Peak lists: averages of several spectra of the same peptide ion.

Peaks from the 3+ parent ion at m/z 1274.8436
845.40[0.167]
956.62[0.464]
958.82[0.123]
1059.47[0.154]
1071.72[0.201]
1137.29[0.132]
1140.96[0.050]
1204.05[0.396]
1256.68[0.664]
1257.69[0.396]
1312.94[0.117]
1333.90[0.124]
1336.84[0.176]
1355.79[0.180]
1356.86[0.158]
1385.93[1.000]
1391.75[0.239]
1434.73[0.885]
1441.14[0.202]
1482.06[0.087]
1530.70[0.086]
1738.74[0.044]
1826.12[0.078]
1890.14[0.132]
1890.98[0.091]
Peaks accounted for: 845.40 = b8, 958.82 = y16-NH3++ or y16-H2O++, 1059.47 = b10, 1204.05 = y32-H3PO4+++, 1256.68 = y11, 1257.69 = y11 isotope, 1312.94 = b23++, 1333.90 = y23-H3PO4++, 1355.79 = y12, 1356.86 = y12 isotope, 1385.93 = b25-H3PO4++, 1434.73 = b25++, 1530.70 = b14, 1826.12 = y31++
ID: (+28.03)-SGITDVEDVDDAERDEDS(+79.97)ES(+79.97)DVGEDPEVDVNLK(+42.01)
Estimated confidence: 55%
Next best: (+28.03)-S(+79.97)GITDVEDVDDAERDEDS(+79.97)ESDVGEDPEVDVNLK(+42.01) (10%); (+28.03)-S(+79.97)GITDVEDVDDAERDEDSES(+79.97)DVGEDPEVDVNLK(+42.01) (10%); (+28.03)-S(+79.97)GIT(+79.97)DVEDVDDAERDEDSESDVGEDPEVDVNLK(+42.01) (5%); something unlisted (20%)

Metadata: The sample analysed here came from Arabidopsis thaliana. The technique used to fragment the peptides was CID. Fragment m/z values are accurate only to about 0.5.